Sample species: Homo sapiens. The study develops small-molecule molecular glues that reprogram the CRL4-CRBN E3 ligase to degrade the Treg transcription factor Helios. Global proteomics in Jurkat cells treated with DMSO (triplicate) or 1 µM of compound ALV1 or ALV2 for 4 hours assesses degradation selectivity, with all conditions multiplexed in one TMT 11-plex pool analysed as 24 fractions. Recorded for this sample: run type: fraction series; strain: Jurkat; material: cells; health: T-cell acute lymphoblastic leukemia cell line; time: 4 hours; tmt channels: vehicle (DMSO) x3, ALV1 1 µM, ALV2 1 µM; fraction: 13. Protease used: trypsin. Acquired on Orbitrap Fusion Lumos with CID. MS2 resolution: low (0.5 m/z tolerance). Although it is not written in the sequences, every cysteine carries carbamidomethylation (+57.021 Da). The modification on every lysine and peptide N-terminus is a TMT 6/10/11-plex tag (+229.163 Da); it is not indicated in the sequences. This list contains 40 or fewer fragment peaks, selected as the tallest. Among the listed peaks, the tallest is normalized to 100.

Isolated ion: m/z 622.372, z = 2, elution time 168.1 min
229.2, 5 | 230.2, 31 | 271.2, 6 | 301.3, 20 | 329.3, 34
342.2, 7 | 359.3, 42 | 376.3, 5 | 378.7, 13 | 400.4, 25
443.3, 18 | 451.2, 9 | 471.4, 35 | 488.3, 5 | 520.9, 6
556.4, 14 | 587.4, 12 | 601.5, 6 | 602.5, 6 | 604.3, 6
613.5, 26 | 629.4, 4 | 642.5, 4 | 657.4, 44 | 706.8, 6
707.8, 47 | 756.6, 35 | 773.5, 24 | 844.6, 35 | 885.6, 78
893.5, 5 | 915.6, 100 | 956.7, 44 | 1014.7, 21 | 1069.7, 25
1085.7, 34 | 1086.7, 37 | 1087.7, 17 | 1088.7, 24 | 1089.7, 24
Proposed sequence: VAAWVEALR (high, 99%)
Mods: only the fixed ones; Elemental formula: C55[13C]4H95N14[15N]O14; Organism: Homo sapiens; Residues the ladder does not order: none
Annotated peaks: 271.2 [y2-NH3], 301.3 [a1], 329.3 [b1], 342.2 [y3-NH3], 359.3 [y3], 400.4 [b2], 443.3 [a3], 471.4 [b3], 488.3 [y4], 587.4 [y5], 613.5 [prec-H2O++], 629.4 [a4], 657.4 [b4], 756.6 [b5], 773.5 [y6], 844.6 [y7], 885.6 [b6], 915.6 [y8], 956.7 [b7], 1069.7 [b8]